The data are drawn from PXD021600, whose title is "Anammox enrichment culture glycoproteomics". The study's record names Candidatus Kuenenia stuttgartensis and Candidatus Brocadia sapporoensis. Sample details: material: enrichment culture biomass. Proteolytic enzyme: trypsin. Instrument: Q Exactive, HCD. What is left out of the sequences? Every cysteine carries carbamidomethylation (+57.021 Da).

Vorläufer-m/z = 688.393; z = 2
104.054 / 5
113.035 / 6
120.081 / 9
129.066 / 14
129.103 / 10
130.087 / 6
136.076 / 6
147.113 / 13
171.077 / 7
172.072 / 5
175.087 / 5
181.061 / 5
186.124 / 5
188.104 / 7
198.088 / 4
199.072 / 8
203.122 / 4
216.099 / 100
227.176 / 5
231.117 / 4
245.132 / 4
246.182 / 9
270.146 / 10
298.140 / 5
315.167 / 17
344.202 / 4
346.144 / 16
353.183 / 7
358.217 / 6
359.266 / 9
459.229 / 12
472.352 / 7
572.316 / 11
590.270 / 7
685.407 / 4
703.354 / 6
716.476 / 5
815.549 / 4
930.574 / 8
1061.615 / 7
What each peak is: 147.113 y1, 246.182 y2, 359.266 y3, 472.352 y4, 716.476 y6, 815.549 y7, 930.574 y8, 1061.615 y9, 216.099 b2, 315.167 b3, 129.103 y1-18, 130.087 y1-17, 198.088 b2-18, 199.072 b2-17, 298.140 b3-17, 188.104 a2, 203.122 VM-28 internal, 227.176 LL internal, 231.117 VM internal, 245.132 ML internal, 344.202 VML internal, 346.144 VMD internal, 358.217 MLL internal, 459.229 DVML internal, 104.054 imm(M)
Best hit: TNVMDVMLLLVK - 0.99
Calculated monoisotopic mass: 1374.7615 Da
Intensity explained: 72%
Order taken from the database: T1-N2, M7-L8